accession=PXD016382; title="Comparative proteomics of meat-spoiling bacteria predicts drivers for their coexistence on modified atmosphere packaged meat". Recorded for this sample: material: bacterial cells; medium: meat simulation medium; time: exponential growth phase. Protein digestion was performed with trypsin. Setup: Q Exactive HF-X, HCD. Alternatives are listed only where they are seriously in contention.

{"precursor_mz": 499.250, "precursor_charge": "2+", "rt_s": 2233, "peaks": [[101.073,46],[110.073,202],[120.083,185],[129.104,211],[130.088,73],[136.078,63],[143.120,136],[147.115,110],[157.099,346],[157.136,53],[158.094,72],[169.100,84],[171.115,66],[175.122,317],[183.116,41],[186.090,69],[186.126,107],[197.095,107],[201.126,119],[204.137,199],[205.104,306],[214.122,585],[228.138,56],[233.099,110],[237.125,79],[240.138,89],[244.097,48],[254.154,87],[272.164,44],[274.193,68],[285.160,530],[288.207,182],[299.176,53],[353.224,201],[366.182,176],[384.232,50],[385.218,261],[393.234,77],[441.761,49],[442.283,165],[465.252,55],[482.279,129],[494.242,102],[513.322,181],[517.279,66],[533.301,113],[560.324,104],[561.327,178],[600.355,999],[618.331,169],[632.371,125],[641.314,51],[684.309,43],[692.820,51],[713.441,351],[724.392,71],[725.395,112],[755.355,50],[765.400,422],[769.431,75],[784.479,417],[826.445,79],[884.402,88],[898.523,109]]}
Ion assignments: 765.40: y6 | 175.12: y1 | 205.10: a2 | 120.08: imm. F | 618.33: y5 | 233.10: b2 | 158.09: y1-NH3 | 274.19: y2 | 517.28: y4
Interpretation: TMFTNEVR [firm, 99%]
Mods: none; Theoretical neutral mass: 996.4699 Da; Matched intensity: 17%; Protein match: Putative competence-damage inducible protein (cinA, A0A1D2L7N7); Protein positions: 159-166; Measured neutral mass: 996.485 Da
Likely also present: VNAISAGPIR/2 at m/z 499.30, with 214.12: b2 | 285.16: b3 | 288.21: y2 | 442.28: y4 | 513.32: y5 | 600.36: y6 | 713.44: y7 | 784.48: y8 | 898.52: y9